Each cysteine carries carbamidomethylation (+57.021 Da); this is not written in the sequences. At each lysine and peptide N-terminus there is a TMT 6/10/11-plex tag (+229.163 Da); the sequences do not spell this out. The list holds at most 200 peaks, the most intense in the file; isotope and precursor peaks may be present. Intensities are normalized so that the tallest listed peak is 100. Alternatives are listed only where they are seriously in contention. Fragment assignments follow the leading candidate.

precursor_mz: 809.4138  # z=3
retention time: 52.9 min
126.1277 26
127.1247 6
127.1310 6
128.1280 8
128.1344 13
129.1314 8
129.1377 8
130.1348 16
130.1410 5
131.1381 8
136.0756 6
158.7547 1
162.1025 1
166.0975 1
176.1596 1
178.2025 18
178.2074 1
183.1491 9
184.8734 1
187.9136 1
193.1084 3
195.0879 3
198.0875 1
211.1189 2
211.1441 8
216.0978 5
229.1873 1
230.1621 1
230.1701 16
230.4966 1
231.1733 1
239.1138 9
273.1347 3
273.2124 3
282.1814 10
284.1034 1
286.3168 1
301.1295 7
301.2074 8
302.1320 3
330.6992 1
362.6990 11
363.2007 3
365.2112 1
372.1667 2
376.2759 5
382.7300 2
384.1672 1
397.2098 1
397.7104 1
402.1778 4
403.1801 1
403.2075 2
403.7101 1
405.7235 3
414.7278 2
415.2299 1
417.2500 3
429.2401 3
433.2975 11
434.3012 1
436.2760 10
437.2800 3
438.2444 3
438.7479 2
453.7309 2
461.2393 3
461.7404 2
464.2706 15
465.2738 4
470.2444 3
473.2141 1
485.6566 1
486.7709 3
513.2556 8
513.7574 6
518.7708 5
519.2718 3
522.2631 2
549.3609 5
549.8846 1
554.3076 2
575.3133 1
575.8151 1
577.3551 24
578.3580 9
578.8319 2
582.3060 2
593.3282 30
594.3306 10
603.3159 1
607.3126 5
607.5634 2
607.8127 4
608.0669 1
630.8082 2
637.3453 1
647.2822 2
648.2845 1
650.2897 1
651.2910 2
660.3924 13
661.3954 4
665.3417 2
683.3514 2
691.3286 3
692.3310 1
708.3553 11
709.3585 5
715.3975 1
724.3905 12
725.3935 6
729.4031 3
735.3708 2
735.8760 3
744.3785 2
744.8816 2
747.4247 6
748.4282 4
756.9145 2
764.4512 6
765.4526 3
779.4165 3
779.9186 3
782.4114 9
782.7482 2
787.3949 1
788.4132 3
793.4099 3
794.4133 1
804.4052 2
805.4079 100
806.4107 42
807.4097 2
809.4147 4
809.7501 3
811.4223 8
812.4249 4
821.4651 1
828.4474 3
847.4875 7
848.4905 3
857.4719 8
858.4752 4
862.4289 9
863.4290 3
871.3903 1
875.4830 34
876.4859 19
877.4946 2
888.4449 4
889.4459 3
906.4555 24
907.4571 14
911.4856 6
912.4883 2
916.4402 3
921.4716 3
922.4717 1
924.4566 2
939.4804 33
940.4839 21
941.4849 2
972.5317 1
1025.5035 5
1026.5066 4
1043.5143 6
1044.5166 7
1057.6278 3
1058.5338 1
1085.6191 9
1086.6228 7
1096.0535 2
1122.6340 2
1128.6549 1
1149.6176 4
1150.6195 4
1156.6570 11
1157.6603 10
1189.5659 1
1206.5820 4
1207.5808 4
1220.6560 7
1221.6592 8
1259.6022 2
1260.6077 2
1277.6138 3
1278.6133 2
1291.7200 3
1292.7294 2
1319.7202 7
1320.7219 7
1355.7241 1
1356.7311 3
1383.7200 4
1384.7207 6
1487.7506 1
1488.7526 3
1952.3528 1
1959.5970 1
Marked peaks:
- 376.2759: y1 +K
- 433.2975: y2 +G
- 593.3282: y3 +C
- 708.3553: y4 +D
- 805.4079: y5 +P
- 403.2075: y5²⁺
- 906.4555: y6 +T
- 453.7309: y6²⁺
- 1043.5143: y7 +H
- 522.2631: y7²⁺
- 1206.5820: y8 +Y
- 1277.6138: y9 +A
- 1487.7506: y11 +PL
- 744.3785: y11²⁺
- 301.2074: b1 +A
- 464.2706: b2 +Y
- 577.3551: b3 +L
- 724.3905: b4 +M(ox)
- 811.4223: b5 +S
- 939.4804: b6 +Q
- 1149.6176: b8 +PL
- 1220.6560: b9 +A
- 1383.7200: b10 +Y
- 575.3133: y3-H2O
- 691.3286: y4-NH3
- 787.3949: y5-H2O
- 888.4449: y6-H2O
- 1025.5035: y7-H2O
- 513.2556: y7-H2O²⁺
- 1259.6022: y9-H2O
- 735.3708: y11-H2O²⁺
- 916.4402: y14-H2O²⁺
- 660.3924: b4-CH4SO
- 747.4247: b5-CH4SO
- 793.4099: b5-H2O
- 875.4830: b6-CH4SO
- 921.4716: b6-H2O
- 972.5317: b7-CH4SO
- 1085.6191: b8-CH4SO
- 1156.6570: b9-CH4SO
- 1319.7202: b10-CH4SO
- 273.2124: a1
- 436.2760: a2
- 549.3609: a3
- 911.4856: a6
- 1355.7241: a10
- 809.4147: prec³⁺
- 183.1491: int PL-CO
- 198.0875: int SQ-H2O
- 211.1189: int HT-CO
- 211.1441: int PL
- 216.0978: int SQ
- 239.1138: int HT
- 273.1347: int YH-CO
- 282.1814: int PLA
- 301.1295: int YH
- 372.1667: int AYH
- 384.1672: int YHT-H2O
- 402.1778: int YHT
- 473.2141: int AYHT
- 582.3060: int PLAYH
- 683.3514: int PLAYHT
- 136.0756: immonium Y
- 230.1701: cleaved tag
- 126.1277: reporter ion
- 127.1247: reporter ion
- 127.1310: reporter ion
- 128.1280: reporter ion
- 128.1344: reporter ion
- 129.1314: reporter ion
- 129.1377: reporter ion
- 130.1348: reporter ion
- 130.1410: reporter ion
- 131.1381: reporter ion
- 231.1733: cleaved tag iso1
- 302.1320: int YH iso1
- 403.1801: int YHT iso1
- 403.7101: y5²⁺ iso1
- 434.3012: y2 iso1
- 437.2800: a2 iso1
- 465.2738: b2 iso1
- 513.7574: y7-H2O²⁺ iso1
- 578.3580: b3 iso1
- 594.3306: y3 iso1
- 661.3954: b4-CH4SO iso1
- 692.3310: y4-NH3 iso1
- 709.3585: y4 iso1
- 725.3935: b4 iso1
- 744.8816: y11²⁺ iso1
- 748.4282: b5-CH4SO iso1
- 794.4133: b5-H2O iso1
- 806.4107: y5 iso1
- 807.4097: y5 iso2
- 809.7501: prec³⁺ iso1
- 812.4249: b5 iso1
- 876.4859: b6-CH4SO iso1
- 877.4946: b6-CH4SO iso2
- 889.4459: y6-H2O iso1
- 907.4571: y6 iso1
- 912.4883: a6 iso1
- 922.4717: b6-H2O iso1
- 940.4839: b6 iso1
- 941.4849: b6 iso2
- 1026.5066: y7-H2O iso1
- 1044.5166: y7 iso1
- 1086.6228: b8-CH4SO iso1
- 1150.6195: b8 iso1
- 1157.6603: b9-CH4SO iso1
- 1207.5808: y8 iso1
- 1221.6592: b9 iso1
- 1260.6077: y9-H2O iso1
- 1278.6133: y9 iso1
- 1320.7219: b10-CH4SO iso1
- 1384.7207: b10 iso1
Candidate sequences:
  AYLM(ox)SQPLAYHTPDCGK [very strong]
Formula: C102[13C]8H170N24[15N]2O31S2 | Monoisotopic mass: 2425.2176 Da | Precursor error: +0.8 ppm | Explained intensity: 79% | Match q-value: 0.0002 | Species: Mus musculus | Residues the ladder does not order: P7-L8

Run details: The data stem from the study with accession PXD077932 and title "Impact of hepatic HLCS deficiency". The specimen is from Mus musculus. Sample details: run type: fraction series; material: liver; genotype: Hlcs floxed; time: 24 h fasted; tmt mix: eGFP-injected control and iCre-injected Hlcs liver knockout; fraction: 7. The proteins had been digested by trypsin. Acquisition: HCD on Orbitrap Fusion Lumos.